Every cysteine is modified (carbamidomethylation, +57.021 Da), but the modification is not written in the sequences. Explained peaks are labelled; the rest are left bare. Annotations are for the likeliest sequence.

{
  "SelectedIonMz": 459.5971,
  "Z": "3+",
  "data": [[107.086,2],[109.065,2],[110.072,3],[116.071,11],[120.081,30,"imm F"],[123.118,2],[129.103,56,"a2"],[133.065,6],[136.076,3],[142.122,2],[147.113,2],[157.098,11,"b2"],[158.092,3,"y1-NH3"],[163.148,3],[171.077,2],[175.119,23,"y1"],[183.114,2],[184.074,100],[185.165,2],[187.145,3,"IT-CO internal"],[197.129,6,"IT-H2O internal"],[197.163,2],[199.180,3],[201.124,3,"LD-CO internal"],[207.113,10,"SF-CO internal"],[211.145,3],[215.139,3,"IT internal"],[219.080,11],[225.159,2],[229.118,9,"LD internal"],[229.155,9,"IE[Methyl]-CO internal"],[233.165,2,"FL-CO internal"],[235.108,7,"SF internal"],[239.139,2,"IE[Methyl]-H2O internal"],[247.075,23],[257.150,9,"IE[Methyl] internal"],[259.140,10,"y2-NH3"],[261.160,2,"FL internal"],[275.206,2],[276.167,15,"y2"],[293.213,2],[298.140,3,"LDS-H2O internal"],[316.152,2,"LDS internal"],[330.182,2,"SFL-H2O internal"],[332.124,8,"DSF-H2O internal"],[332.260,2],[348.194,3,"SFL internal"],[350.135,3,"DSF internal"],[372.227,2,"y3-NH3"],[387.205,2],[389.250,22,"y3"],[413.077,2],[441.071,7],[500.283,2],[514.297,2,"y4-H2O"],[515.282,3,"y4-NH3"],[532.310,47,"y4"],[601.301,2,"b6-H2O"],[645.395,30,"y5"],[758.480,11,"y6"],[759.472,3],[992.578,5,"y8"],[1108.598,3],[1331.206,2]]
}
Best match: GVLDSFLIE[Methyl]ITR (very likely, 90%)
Bond coverage: 8 of 11 | Protein match: 6-phosphogluconate dehydrogenase, decarboxylating (ppm-2, Q7SFZ4) | Observed mass: 1375.769 Da | Residues whose order the peaks leave open: G1-V2, L3-D4, S5-F6

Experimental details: The biological source of the sample is Neurospora crassa. Conditions of this sample: strain: FGSC 2489; genotype: wild type; medium: Vogel's salts, pre-grown on 2% sucrose; treatment: D-galacturonic acid + L-rhamnose; dose: 1 mM each; time: 2 minute. Enzyme: trypsin. These spectra were measured on Q Exactive.